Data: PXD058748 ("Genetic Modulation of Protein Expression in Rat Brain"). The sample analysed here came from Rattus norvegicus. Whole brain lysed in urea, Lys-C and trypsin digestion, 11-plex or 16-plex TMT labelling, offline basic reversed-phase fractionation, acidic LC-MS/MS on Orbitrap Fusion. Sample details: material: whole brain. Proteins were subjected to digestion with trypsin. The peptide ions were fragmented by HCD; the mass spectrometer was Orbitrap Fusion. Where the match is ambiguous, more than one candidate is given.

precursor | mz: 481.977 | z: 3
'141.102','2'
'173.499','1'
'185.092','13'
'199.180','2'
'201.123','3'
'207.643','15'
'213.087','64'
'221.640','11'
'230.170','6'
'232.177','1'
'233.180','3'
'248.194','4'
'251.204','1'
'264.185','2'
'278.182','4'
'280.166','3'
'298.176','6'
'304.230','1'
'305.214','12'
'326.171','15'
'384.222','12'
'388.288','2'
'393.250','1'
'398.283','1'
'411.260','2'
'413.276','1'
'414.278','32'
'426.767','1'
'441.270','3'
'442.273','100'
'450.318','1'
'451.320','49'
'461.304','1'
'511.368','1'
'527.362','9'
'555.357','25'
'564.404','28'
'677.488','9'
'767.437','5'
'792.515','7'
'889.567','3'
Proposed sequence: [+304.2071]-LHPDIIK[+304.2071] - medium / [+304.2071]-HLPDIIK[+304.2071] - very low
These differ by one swap of neighbours.
Observed mass: 1442.909 Da
Interpreted peaks, taking the likeliest candidate: b2(2+) = 278.182, tag ion = 305.214, int(PDI) = 326.171, b4(2+) = 384.222, y1 = 451.320, a2 = 527.362, b2 = 555.357, y2 = 564.404, y3 = 677.488, b4 = 767.437, y4 = 792.515, y5 = 889.567